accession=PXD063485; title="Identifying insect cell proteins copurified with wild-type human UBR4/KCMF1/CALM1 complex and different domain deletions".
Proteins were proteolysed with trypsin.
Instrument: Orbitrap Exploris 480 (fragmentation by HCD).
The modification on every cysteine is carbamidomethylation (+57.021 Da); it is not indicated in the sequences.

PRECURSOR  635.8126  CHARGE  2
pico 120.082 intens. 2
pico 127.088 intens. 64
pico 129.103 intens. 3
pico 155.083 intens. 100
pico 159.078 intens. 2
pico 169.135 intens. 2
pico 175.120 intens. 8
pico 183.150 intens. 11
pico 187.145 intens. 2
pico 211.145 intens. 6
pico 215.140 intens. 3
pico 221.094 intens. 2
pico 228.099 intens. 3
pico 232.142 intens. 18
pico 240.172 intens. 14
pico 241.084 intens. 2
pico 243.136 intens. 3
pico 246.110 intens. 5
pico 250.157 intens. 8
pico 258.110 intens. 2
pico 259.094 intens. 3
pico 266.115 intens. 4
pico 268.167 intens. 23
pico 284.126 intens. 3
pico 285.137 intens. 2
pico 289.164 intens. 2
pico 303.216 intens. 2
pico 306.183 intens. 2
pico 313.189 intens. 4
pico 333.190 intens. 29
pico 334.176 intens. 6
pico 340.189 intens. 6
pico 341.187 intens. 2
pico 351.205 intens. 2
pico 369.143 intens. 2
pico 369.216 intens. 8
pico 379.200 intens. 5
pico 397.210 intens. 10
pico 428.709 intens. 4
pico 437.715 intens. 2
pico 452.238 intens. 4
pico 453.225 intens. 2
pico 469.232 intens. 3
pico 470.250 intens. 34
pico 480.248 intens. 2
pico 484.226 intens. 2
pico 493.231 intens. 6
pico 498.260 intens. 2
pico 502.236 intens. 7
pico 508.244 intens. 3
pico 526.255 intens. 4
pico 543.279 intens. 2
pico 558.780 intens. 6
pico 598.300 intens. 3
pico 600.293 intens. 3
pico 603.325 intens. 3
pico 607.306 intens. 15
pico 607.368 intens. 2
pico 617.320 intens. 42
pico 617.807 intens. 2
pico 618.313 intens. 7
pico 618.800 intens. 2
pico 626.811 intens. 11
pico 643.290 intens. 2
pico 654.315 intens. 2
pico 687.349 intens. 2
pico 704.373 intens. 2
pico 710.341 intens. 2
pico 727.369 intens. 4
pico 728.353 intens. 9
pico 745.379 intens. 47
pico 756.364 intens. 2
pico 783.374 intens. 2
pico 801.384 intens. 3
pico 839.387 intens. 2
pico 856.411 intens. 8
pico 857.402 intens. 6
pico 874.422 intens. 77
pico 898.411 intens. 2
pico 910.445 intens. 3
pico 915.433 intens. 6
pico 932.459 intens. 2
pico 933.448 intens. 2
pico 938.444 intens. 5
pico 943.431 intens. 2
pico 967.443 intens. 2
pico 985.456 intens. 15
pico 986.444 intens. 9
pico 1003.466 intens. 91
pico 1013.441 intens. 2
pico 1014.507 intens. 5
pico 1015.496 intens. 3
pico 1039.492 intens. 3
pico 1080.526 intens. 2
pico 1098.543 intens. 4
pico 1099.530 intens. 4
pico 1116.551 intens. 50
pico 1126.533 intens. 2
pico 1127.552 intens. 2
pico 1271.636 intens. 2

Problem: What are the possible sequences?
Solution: GPLEEQFHTGR (very strong, 99%)

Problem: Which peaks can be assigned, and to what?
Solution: {"120.082": "Imm-F", "127.088": "a2", "155.083": "b2", "159.078": "int TG", "175.120": "y1", "183.150": "int PL-CO", "211.145": "int PL", "215.140": "int LE-CO", "232.142": "y2", "240.172": "a3", "241.084": "int EE-H2O", "243.136": "int LE", "250.157": "b3-H2O", "258.110": "int EQ", "259.094": "int EE", "268.167": "b3", "285.137": "int FH", "333.190": "y3", "340.189": "int PLE", "369.216": "a4", "379.200": "b4-H2O", "397.210": "b4", "428.709": "y7-H2O++", "437.715": "y7++", "452.238": "y4-H2O", "453.225": "y4-NH3", "469.232": "int PLEE", "470.250": "y4", "493.231": "y8-H2O++", "498.260": "a5", "502.236": "y8++", "508.244": "b5-H2O", "526.255": "b5", "558.780": "y9++", "598.300": "y10-H2O++", "600.293": "y5-NH3", "607.306": "y10++", "617.320": "y5", "626.811": "precursor-H2O++", "654.315": "b6", "727.369": "y6-H2O", "728.353": "y6-NH3", "745.379": "y6", "783.374": "b7-H2O", "801.384": "b7", "856.411": "y7-H2O", "857.402": "y7-NH3", "874.422": "y7", "910.445": "a8", "938.444": "b8", "985.456": "y8-H2O", "986.444": "y8-NH3", "1003.466": "y8", "1039.492": "b9", "1098.543": "y9-H2O", "1099.530": "y9-NH3", "1116.551": "y9"}

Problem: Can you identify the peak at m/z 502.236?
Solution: Ion y8++ is the peak at m/z 502.236: the last 8 residues (EEQFHTGR), charge 2+.

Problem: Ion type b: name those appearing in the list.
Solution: b2, b3, b4, b5, b6, b7, b8 and b9.

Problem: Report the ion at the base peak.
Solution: The peak at m/z 155.083 is b2: the first 2 residues (GP), charge 1+.